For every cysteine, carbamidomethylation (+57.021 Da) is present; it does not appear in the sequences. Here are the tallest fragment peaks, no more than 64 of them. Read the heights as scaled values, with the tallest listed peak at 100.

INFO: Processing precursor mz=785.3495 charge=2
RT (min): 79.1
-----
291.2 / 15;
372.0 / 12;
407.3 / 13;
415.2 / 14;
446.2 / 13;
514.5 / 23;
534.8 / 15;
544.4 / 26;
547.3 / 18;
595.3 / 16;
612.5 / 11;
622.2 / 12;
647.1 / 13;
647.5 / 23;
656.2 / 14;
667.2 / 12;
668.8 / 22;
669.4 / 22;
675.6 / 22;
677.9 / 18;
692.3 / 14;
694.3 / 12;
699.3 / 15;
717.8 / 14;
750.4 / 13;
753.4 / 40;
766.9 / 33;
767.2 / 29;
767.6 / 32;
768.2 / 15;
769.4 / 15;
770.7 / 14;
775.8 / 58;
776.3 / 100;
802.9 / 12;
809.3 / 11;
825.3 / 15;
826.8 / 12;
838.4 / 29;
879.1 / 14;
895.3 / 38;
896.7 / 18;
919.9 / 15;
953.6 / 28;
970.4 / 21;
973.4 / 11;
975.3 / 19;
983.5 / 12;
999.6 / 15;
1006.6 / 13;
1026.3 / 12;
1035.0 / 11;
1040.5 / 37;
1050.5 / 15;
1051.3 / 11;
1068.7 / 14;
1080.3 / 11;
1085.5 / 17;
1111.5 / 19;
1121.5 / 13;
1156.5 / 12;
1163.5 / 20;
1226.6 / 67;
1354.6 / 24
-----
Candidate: SQQDASDYMHFLK
Match confidence: near certain, 99%
PTMs: none
Molecular formula: C68H100N18O23S
Precursor error: -5.4 ppm
Intensity explained: 35%
Bond coverage: 9 of 12
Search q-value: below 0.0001
Source protein: Cyclic nucleotide-binding domain-containing protein (AB1Y20_006980, A0AB34J013)
Position in protein: 217-229
Species: Prymnesium parvum
Observed mass: 1568.684 Da
Residues the ladder does not order: S1-Q2, F11-K13
Peak annotations:
y3 407.3
y4 544.4
y5 675.6
y11^2 677.9
prec-18^2 776.3
y6 838.4
b8 895.3
y7 953.6
b9 1026.3
y8 1040.5
y9 1111.5
b10 1163.5
y10 1226.6
y11 1354.6

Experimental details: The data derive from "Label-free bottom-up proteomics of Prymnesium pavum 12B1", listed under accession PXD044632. Sample source (organism): Prymnesium parvum. The sample: strain: 12B1; material: lyophilized cell pellet; extract: tryptic peptides (urea/SDS lysate). Proteolysis: trypsin. Acquisition: CID on Orbitrap Fusion. Fragment tolerance: 0.5 m/z.